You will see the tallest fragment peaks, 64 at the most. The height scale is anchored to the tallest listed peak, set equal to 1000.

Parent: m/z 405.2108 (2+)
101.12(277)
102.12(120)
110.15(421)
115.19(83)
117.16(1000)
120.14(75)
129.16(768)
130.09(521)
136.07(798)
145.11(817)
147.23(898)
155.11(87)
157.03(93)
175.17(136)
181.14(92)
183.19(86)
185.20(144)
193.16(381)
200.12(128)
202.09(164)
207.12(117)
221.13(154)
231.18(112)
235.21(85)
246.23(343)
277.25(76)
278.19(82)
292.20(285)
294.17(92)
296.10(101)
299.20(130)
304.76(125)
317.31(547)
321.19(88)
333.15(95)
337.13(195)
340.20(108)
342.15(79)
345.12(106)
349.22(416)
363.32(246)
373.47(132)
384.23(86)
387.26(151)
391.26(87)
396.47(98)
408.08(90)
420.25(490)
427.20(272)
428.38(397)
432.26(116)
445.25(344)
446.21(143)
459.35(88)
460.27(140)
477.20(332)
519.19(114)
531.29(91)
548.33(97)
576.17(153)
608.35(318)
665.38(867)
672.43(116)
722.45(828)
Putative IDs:
1. SGGYQAVK 99%
Molecular formula: C35H56N10O12 | Calculated mass: 808.4079 Da | Precursor mass error: -1.1 ppm | Matched intensity: 50% | Bond coverage: 7 of 7 | Observed mass: 808.407 Da
Explained peaks:
a_2	117.16
y_1-18	129.16
Y immonium	136.07
b_2	145.11
y_1	147.23
b_3	202.09
y_2	246.23
y_5^2+	304.76
y_3	317.31
precursor-18^2+	396.47
y_4	445.25
y_4 isotope	446.21
y_5	608.35
y_6	665.38
y_7	722.45

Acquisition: Species listed for the study: Homo sapiens and Human coronavirus OC43. Sample conditions: strain: HEK293; material: cells. Proteins were digested with trypsin. Acquisition: HCD on Orbitrap Fusion Lumos. The fragment scans are low resolution (about ±0.5 m/z).